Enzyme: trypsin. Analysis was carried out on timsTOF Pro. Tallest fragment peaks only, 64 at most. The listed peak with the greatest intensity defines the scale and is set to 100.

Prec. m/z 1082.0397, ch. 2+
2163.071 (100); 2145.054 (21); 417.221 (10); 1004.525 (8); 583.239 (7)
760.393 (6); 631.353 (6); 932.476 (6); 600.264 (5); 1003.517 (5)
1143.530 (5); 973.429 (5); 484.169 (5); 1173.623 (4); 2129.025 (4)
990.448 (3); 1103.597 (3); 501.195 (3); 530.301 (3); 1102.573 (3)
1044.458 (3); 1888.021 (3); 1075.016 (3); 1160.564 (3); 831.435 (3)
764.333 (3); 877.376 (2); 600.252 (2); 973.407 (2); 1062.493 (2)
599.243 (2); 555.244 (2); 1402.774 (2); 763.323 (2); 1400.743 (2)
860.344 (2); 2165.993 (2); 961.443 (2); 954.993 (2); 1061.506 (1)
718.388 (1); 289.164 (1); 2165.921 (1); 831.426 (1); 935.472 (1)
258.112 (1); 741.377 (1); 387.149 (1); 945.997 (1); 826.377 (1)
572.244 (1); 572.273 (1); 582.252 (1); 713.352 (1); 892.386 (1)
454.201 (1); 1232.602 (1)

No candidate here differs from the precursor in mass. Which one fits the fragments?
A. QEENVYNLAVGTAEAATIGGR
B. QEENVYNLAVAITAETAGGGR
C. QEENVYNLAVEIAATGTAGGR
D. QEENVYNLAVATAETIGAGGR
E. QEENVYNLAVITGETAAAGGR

D, i.e. QEENVYNLAVATAETIGAGGR. The matched b and y ions number 14 for A, 16 for B, 14 for C, 20 for D and 14 for E.

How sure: confident
Assigned peaks: y3 = 289.164; y5 = 417.221; y6 = 530.301; y7 = 631.353; y8 = 760.393; y9 = 831.435; y10 = 932.476; y11 = 1003.517; y12 = 1102.573; y13 = 1173.623; y15 = 1400.743; b2 = 258.112; b3 = 387.149; b4 = 501.195; b5 = 600.264; b6 = 763.323; b7 = 877.376; b8 = 990.448; b9 = 1061.506; b10 = 1160.564; b4-NH3 = 484.169; b5-H2O = 582.252; b5-NH3 = 583.239; b7-NH3 = 860.344; b8-NH3 = 973.429; b9-NH3 = 1044.458; b10-NH3 = 1143.530; p = 2163.071